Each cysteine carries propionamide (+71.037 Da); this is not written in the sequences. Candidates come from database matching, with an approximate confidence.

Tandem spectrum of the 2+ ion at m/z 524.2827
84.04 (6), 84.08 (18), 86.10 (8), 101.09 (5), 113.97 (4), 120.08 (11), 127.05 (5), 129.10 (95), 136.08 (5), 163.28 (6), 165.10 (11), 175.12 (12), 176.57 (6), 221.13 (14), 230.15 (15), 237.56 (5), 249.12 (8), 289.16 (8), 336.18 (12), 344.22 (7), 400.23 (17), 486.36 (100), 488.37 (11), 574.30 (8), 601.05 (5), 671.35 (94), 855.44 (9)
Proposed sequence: FTKPGVENR, 0.99
Theoretical neutral mass: 1046.5509 Da | Error: -0.0 ppm | Matched intensity: 43% | Source protein: Sterol carrier protein 2 (SCP2, P07857) | Protein positions: 24-32 | Protein's organism: Bos taurus | Residues whose order the peaks leave open: F1-T2, G5-E7
Peak annotations:
imm. E-H2O 84.04
imm. K-NH3 84.08
imm. F 120.08
y1 175.12
a2 221.13
b2 249.12
y2 289.16
y6++ 336.18
y7++ 400.23
y5 574.30
y6 671.35
b8-H2O 855.44

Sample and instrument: Origin (species): Bos taurus. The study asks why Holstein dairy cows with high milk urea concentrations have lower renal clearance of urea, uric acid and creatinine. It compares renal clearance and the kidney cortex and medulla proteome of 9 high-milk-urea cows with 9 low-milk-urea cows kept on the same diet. Recorded for this sample: strain: German Holstein; material: kidney cortex and medulla; medium: total mixed ration, 15% crude protein. Digestion enzyme: trypsin. Source instrument: Q Exactive HF.